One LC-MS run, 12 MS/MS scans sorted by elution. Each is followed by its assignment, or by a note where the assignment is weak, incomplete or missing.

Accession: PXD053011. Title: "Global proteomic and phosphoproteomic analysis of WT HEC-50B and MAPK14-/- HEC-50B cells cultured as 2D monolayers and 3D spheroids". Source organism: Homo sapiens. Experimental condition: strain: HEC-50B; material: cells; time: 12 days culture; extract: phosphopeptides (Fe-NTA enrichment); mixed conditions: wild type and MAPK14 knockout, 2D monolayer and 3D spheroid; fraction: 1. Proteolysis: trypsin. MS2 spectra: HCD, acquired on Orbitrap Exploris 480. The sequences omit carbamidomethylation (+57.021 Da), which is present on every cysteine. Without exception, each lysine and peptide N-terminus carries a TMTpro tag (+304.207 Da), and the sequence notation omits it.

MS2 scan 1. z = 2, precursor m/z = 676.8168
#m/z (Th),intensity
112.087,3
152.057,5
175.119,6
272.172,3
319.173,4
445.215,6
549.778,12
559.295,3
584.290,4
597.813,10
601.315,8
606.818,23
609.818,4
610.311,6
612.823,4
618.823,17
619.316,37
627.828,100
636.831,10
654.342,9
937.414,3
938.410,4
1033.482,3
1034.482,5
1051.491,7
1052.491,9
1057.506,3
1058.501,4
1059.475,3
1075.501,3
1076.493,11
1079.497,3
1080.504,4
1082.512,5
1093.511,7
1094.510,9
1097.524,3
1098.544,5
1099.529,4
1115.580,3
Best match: FSDRGS[+79.9663]GSR
Est. probability: 0.50
Matched peaks: 175.119 = y1, 319.173 = y3, 654.342 = b3, 1034.482 = b6, 445.215 = y5-H3PO4, 601.315 = y6-H3PO4, 627.828 = precursor-H3PO4++, 112.087 = imm R-NH3

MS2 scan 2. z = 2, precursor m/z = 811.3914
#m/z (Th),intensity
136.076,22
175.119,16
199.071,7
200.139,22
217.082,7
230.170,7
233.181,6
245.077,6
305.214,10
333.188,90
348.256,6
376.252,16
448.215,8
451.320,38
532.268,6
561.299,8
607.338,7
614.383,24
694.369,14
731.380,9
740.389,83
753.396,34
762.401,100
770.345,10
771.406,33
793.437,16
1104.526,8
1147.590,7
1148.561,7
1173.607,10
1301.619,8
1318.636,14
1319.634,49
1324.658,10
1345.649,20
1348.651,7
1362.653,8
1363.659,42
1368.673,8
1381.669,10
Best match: ASGSSVTS[+79.9663]LDGTR
Est. probability: 0.80
Alternative assignments: ASGSSVT[+79.9663]SLDGTR (0.20)
The peaks do not settle the modification site.
Matched peaks, assuming the first: 175.119 = y1, 333.188 = y3, 448.215 = y4, 561.299 = y5, 376.252 = b1, 607.338 = b4, 694.369 = b5, 793.437 = b6, 1148.561 = y12-H3PO4, 348.256 = a1, 762.401 = precursor-H3PO4++, 305.214 = cleaved tag

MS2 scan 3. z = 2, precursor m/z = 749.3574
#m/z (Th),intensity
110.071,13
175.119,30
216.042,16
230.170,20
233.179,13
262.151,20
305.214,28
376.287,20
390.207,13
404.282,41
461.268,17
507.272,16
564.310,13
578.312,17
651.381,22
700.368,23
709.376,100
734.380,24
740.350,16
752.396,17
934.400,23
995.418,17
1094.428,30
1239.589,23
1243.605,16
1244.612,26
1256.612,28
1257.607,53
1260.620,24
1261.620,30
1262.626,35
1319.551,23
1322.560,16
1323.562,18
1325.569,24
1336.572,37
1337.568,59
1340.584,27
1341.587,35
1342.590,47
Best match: VCSTY[+79.9663]LQSR
Est. probability: 0.98
Calculated mass: 1496.7019 Da
Matched peaks: 175.119 = y1, 262.151 = y2, 390.207 = y3, 934.400 = y7, 1094.428 = y8, 404.282 = b1, 564.310 = b2, 752.396 = b4, 995.418 = b5, 734.380 = b4-H2O, 376.287 = a1, 700.368 = precursor-H3PO4++, 740.350 = precursor-H2O++, 216.042 = imm Y(ph), 305.214 = cleaved tag

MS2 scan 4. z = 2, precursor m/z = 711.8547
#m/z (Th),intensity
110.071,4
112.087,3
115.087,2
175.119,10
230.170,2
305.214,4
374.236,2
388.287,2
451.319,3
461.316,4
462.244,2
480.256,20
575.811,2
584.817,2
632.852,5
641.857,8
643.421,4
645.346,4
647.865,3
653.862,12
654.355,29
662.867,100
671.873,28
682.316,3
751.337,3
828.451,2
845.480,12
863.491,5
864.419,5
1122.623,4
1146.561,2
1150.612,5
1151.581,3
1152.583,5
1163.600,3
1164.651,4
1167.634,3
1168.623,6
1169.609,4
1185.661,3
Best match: RLS[+79.9663]SDSFAR
Est. probability: 0.98
Calculated mass: 1421.6989 Da
Matched peaks: 175.119 = y1, 480.256 = y4, 682.316 = y6, 461.316 = b1, 462.244 = y4-H2O, 751.337 = y7-H3PO4, 864.419 = y8-H3PO4, 643.421 = b3-H3PO4, 845.480 = b5-H3PO4, 1150.612 = b8-H3PO4, 575.811 = b8-H3PO4++, 662.867 = precursor-H3PO4++, 112.087 = imm R-NH3, 305.214 = cleaved tag

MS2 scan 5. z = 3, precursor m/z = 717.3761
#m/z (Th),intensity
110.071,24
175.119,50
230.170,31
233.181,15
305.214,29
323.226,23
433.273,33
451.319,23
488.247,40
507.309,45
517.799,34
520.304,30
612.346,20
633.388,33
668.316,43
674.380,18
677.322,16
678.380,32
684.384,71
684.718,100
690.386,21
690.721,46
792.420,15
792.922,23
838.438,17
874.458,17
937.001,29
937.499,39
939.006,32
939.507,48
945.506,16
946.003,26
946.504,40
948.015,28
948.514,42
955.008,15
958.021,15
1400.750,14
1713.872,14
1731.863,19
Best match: QSLS[+79.9663]SIDKNPSER as its M+1 isotope
Est. probability: 0.50
Alternative assignments: QSLSS[+79.9663]IDKNPSER as its M+1 isotope (0.20)
The peaks do not settle the modification site.
Matched peaks, assuming the first: 175.119 = y1, 488.247 = y4, 517.799 = y6++, 433.273 = b1, 520.304 = b2, 633.388 = b3, 684.384 = precursor-H3PO4+++, 305.214 = cleaved tag, 684.718 = precursor-H3PO4+++ isotope

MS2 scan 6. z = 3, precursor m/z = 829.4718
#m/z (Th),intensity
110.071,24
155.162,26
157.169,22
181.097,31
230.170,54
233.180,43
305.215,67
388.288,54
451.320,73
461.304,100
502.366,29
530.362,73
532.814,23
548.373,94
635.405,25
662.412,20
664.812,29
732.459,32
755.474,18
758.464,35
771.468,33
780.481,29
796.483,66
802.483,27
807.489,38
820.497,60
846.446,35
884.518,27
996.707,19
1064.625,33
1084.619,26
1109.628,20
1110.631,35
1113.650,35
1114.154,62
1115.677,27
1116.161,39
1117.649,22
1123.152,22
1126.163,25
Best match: EEKS[+79.9663]PDDLKK as its M+1 isotope
Est. probability: 0.55
Matched peaks: 451.320 = y1, 996.707 = y3, 662.412 = y6++, 1064.625 = b4-H3PO4, 532.814 = b4-H3PO4++, 796.483 = precursor-H3PO4+++, 305.215 = cleaved tag

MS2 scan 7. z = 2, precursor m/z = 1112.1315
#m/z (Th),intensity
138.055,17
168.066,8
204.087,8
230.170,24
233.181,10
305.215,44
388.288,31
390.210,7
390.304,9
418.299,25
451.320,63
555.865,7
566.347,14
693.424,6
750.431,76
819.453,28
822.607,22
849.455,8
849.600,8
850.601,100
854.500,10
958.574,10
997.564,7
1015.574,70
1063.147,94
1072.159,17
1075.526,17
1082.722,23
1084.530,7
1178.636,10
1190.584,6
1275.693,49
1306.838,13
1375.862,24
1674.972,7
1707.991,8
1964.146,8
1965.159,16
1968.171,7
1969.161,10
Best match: LKPYPVS[+79.9663]PSDK
Est. probability: 0.99
Calculated mass: 2222.2534 Da
Matched peaks: 451.320 = y1, 566.347 = y2, 750.431 = y4, 418.299 = b1, 850.601 = b2, 1306.838 = b6, 819.453 = y5-H3PO4, 1015.574 = y7-H3PO4, 1178.636 = y8-H3PO4, 1275.693 = y9-H3PO4, 1707.991 = y10-H3PO4, 854.500 = y10-H3PO4++, 1375.862 = b7-H3PO4, 1674.972 = b10-H3PO4, 390.304 = a1, 822.607 = a2, 1063.147 = precursor-H3PO4++, 693.424 = internal-KPY, 305.215 = cleaved tag

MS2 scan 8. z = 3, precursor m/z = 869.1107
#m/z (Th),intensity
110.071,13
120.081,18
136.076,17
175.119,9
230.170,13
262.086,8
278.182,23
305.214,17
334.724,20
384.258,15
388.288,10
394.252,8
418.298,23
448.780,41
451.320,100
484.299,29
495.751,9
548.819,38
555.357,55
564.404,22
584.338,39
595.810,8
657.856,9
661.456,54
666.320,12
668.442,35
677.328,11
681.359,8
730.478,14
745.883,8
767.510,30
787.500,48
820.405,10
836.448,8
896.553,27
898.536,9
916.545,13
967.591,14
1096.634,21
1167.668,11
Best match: LHIVEAEAM[+15.9949]NYEGS[+79.9663]PIK
Est. probability: 0.99
Calculated mass: 2604.3156 Da
Matched peaks: 451.320 = y1, 564.404 = y2, 661.456 = y3, 418.298 = b1, 555.357 = b2, 278.182 = b2++, 668.442 = b3, 334.724 = b3++, 767.510 = b4, 384.258 = b4++, 896.553 = b5, 448.780 = b5++, 967.591 = b6, 484.299 = b6++, 1096.634 = b7, 548.819 = b7++, 1167.668 = b8, 584.338 = b8++, 657.856 = b9++, 730.478 = y4-H3PO4, 787.500 = y5-H3PO4, 394.252 = y5-H3PO4++, 916.545 = y6-H3PO4, 836.448 = precursor-H3PO4+++, 262.086 = internal-M[+15.9949]N, 110.071 = imm H, 136.076 = imm Y, 305.214 = cleaved tag

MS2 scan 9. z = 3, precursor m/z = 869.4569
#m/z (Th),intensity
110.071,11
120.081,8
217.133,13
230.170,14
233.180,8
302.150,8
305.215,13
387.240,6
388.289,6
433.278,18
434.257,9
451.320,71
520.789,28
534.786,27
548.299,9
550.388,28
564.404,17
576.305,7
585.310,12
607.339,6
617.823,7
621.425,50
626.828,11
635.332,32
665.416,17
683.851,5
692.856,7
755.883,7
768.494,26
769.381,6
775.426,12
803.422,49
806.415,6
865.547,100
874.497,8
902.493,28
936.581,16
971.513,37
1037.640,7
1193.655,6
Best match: ENSPAVS[+79.9663]PTTNSTAPFGLK
Est. probability: 0.90
Calculated mass: 2605.3286 Da
Matched peaks: 451.320 = y1, 564.404 = y2, 621.425 = y3, 768.494 = y4, 865.547 = y5, 433.278 = y5++, 936.581 = y6, 1037.640 = y7, 434.257 = b1, 548.299 = b2, 635.332 = b3, 803.422 = b5, 902.493 = b6, 971.513 = b7-H3PO4, 607.339 = a3, 775.426 = a5, 874.497 = a6, 302.150 = internal-PFG, 120.081 = imm F, 305.215 = cleaved tag

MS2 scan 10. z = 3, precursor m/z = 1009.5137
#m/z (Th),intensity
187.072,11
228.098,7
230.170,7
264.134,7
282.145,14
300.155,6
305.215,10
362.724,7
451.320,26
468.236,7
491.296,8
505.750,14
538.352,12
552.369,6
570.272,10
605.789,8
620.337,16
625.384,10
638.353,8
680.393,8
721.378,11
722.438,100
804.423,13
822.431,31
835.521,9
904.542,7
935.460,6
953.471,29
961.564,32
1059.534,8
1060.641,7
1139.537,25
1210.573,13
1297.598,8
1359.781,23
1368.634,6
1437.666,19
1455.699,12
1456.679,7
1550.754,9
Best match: WETTMGEASASIPTTVGS[+79.9663]LPSSK as its M+1 isotope
Est. probability: 0.99
Calculated mass: 3024.5012 Da
Matched peaks: 451.320 = y1, 538.352 = y2, 625.384 = y3, 722.438 = y4, 835.521 = y5, 1059.534 = y7, 491.296 = b1, 620.337 = b2, 721.378 = b3, 822.431 = b4, 953.471 = b5, 1139.537 = b7, 1210.573 = b8, 1297.598 = b9, 1368.634 = b10, 904.542 = y6-H3PO4, 961.564 = y7-H3PO4, 1060.641 = y8-H3PO4, 1359.781 = y11-H3PO4, 680.393 = y11-H3PO4++, 804.423 = b4-H2O, 935.460 = b5-H2O, 1437.666 = b11-H2O, 1550.754 = b12-H2O, 187.072 = internal-GE, 282.145 = internal-PTT-H2O, 300.155 = internal-PTT, 305.215 = cleaved tag

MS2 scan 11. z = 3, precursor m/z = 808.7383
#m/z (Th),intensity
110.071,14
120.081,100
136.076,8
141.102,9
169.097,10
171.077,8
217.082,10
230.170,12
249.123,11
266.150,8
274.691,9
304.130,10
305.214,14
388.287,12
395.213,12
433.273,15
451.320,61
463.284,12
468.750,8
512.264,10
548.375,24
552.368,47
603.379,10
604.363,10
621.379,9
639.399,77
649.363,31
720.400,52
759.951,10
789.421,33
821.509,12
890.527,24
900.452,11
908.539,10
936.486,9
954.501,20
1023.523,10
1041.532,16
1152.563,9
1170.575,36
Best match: TGWASFSEFTSS[+79.9663]LSTK
Est. probability: 0.70
Alternative assignments: TGWASFSEFTS[+79.9663]SLSTK (0.25)
The peaks do not settle the modification site.
Matched peaks, assuming the first: 451.320 = y1, 552.368 = y2, 639.399 = y3, 463.284 = b2, 649.363 = b3, 720.400 = b4, 954.501 = b6, 1041.532 = b7, 1170.575 = b8, 821.509 = y5-H3PO4, 908.539 = y6-H3PO4, 789.421 = b5-H2O, 936.486 = b6-H2O, 1023.523 = b7-H2O, 1152.563 = b8-H2O, 217.082 = internal-SE, 249.123 = internal-FT, 120.081 = imm F, 305.214 = cleaved tag

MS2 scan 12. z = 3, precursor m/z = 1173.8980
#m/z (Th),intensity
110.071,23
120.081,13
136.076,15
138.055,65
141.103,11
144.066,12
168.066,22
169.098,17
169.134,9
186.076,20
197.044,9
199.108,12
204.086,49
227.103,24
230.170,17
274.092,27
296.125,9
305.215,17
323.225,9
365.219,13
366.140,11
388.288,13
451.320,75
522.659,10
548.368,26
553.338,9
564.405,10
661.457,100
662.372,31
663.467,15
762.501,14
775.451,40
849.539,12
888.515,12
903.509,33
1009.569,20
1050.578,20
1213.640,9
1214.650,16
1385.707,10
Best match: DELLQFYTSAAEESEPES[+79.9663]VCSTPLK as its M+1 isotope
Est. probability: 0.30
Alternative assignments: DELLQFYTS[+79.9663]AAEESEPESVCSTPLK as its M+1 isotope (0.25); DELLQFYTSAAEES[+79.9663]EPESVCSTPLK as its M+1 isotope (0.20); DELLQFYT[+79.9663]SAAEESEPESVCSTPLK as its M+1 isotope (0.10)
The peaks do not settle the modification site.
Matched peaks, assuming the first: 451.320 = y1, 564.405 = y2, 661.457 = y3, 762.501 = y4, 849.539 = y5, 1009.569 = y6, 662.372 = b3, 775.451 = b4, 903.509 = b5, 1050.578 = b6, 1213.640 = b7, 199.108 = internal-TP, 227.103 = internal-EP, 120.081 = imm F, 136.076 = imm Y, 305.215 = cleaved tag, 1214.650 = b7 isotope